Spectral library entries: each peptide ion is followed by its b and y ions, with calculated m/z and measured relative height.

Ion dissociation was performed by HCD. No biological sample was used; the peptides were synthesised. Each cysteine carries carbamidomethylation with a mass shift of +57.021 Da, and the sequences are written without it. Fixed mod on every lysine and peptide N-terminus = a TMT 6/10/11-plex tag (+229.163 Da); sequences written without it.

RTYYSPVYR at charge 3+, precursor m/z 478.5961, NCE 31
- 175.119;44 = y_1
- 193.639;6 = b_1(2+)
- 244.163;6 = b_2(2+)
- 267.655;23 = y_4(2+)
- 311.171;4 = y_5(2+)
- 325.695;7 = b_3(2+)
- 338.182;13 = y_2
- 407.226;12 = b_4(2+)
- 437.251;25 = y_3
- 450.742;49 = b_5(2+)
- 499.269;24 = b_6(2+)
- 534.303;100 = y_4
- 548.803;67 = b_7(2+)
- 621.336;54 = y_5
- 630.335;22 = b_8(2+)
- 650.382;5 = b_3
- 784.399;26 = y_6
- 813.446;4 = b_4
- 900.478;10 = b_5
- 947.462;16 = y_7
- 1048.510;10 = y_8
- 1096.599;11 = b_7

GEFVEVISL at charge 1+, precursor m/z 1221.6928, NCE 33
- 287.192;3 = b_1
- 416.234;20 = b_2
- 563.303;32 = b_3
- 662.371;34 = b_4
- 791.414;100 = b_5
- 890.482;67 = b_6
- 1003.566;30 = b_7
- 1090.598;8 = b_8

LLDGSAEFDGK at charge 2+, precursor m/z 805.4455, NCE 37
- 343.254;51 = b_1
- 376.276;11 = y_1
- 433.297;100 = y_2
- 456.338;22 = b_2
- 548.324;13 = y_3
- 571.365;70 = b_3
- 628.387;8 = b_4
- 695.393;17 = y_4
- 715.419;13 = b_5
- 786.456;9 = b_6
- 824.435;8 = y_5
- 895.472;7 = y_6
- 915.498;14 = b_7
- 982.504;4 = y_7
- 1039.526;31 = y_8
- 1062.567;4 = b_8
- 1154.553;11 = y_9
- 1177.594;22 = b_9
- 1234.615;2 = b_10
- 1267.637;11 = y_10

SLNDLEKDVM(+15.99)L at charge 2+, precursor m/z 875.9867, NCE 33
- 279.137;3 = y_2
- 317.202;11 = b_1
- 430.286;7 = b_2
- 544.329;6 = b_3
- 629.874;11 = b_7(2+)
- 659.356;35 = b_4
- 687.387;100 = b_8(2+)
- 736.922;47 = b_9(2+)
- 772.440;5 = b_5
- 810.439;21 = b_10(2+)
- 850.491;5 = y_5
- 901.483;9 = b_6
- 979.533;2 = y_6
- 1092.617;8 = y_7
- 1207.644;2 = y_8
- 1321.687;2 = y_9
- 1373.768;2 = b_8
- 1434.771;1 = y_10

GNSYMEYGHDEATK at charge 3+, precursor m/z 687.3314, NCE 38
- 287.192;4 = b_1
- 376.276;49 = y_1
- 401.235;13 = b_2
- 465.248;39 = y_6(2+)
- 477.323;63 = y_2
- 488.267;34 = b_3
- 493.759;12 = y_7(2+)
- 548.361;61 = y_3
- 575.291;8 = y_8(2+)
- 634.782;8 = b_9(2+)
- 651.330;77 = b_4
- 677.403;72 = y_4
- 692.295;35 = b_10(2+)
- 756.817;15 = b_11(2+)
- 782.370;50 = b_5
- 792.430;97 = y_5
- 842.859;3 = b_13(2+)
- 911.413;100 = b_6
- 929.489;13 = y_6
- 986.510;19 = y_7
- 1074.476;27 = b_7
- 1131.498;47 = b_8
- 1149.574;4 = y_8

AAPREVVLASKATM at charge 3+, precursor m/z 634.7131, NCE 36
- 150.058;17 = y_1
- 251.106;17 = y_2
- 301.207;25 = b_1
- 313.203;50 = b_4(2+)
- 372.244;50 = b_2
- 377.724;33 = b_5(2+)
- 419.239;17 = y_6(2+)
- 427.258;25 = b_6(2+)
- 476.793;42 = b_7(2+)
- 533.335;33 = b_8(2+)
- 568.853;25 = b_9(2+)
- 612.369;17 = b_10(2+)
- 679.401;17 = y_4
- 765.947;8 = y_12(2+)
- 766.433;58 = y_5
- 790.998;8 = b_11(2+)
- 837.470;100 = y_6
- 950.554;42 = y_7
- 952.578;8 = b_7
- 1049.623;17 = y_8
- 1148.691;8 = y_9

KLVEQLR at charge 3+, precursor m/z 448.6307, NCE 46
- 175.119;100 = y_1
- 288.203;10 = y_2
- 294.218;38 = b_1(2+)
- 350.760;54 = b_2(2+)
- 400.294;40 = b_3(2+)
- 416.262;23 = y_3
- 464.815;23 = b_4(2+)
- 528.845;4 = b_5(2+)
- 545.304;13 = y_4
- 587.428;7 = b_1
- 644.373;9 = y_5
- 700.512;2 = b_2
- 757.457;15 = y_6
- 928.623;2 = b_4

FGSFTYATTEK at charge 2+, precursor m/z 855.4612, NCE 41
- 376.276;100 = y_1
- 377.239;58 = b_1
- 434.260;58 = b_2
- 505.318;35 = y_2
- 521.292;95 = b_3
- 606.366;33 = y_3
- 668.361;65 = b_4
- 707.414;35 = y_4
- 769.408;75 = b_5
- 778.451;22 = y_5
- 932.472;37 = b_6
- 941.514;14 = y_6
- 1003.509;25 = b_7
- 1042.562;7 = y_7
- 1104.556;6 = b_8
- 1205.604;2 = b_9
- 1276.662;2 = y_9
- 1333.684;3 = y_10
- 1334.647;4 = b_10

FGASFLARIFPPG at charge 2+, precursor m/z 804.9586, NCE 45
- 173.092;100 = y_2
- 270.145;98 = y_3
- 377.239;26 = b_1
- 434.260;24 = b_2
- 505.297;30 = b_3
- 540.314;18 = b_8(2+)
- 592.329;56 = b_4
- 739.398;69 = b_5
- 757.436;5 = y_7
- 852.482;41 = b_6
- 870.520;5 = y_8
- 923.519;26 = b_7
- 1017.588;3 = y_9
- 1104.620;3 = y_10
- 1175.657;4 = y_11
- 1232.679;7 = y_12

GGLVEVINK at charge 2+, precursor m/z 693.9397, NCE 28
- 287.192;21 = b_1
- 344.213;24 = b_2
- 376.276;61 = y_1
- 457.297;85 = b_3
- 490.319;91 = y_2
- 556.366;91 = b_4
- 603.403;94 = y_3
- 702.471;83 = y_4
- 784.477;100 = b_6
- 831.514;98 = y_5
- 897.561;57 = b_7
- 930.582;50 = y_6
- 1011.604;32 = b_8
- 1100.688;10 = y_8

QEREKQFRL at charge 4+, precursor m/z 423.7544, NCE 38
- 120.081;53 = F immonium
- 132.102;11 = y_1
- 288.203;9 = y_2
- 322.190;51 = b_3(2+)
- 358.229;92 = b_1
- 377.229;34 = b_5(3+)
- 386.711;15 = b_4(2+)
- 402.582;28 = y_7(3+)
- 419.915;70 = b_6(3+)
- 435.271;34 = y_3
- 445.596;17 = y_8(3+)
- 460.798;57 = y_5(2+)
- 468.938;100 = b_7(3+)
- 487.271;77 = b_2
- 525.319;55 = y_6(2+)
- 563.330;38 = y_4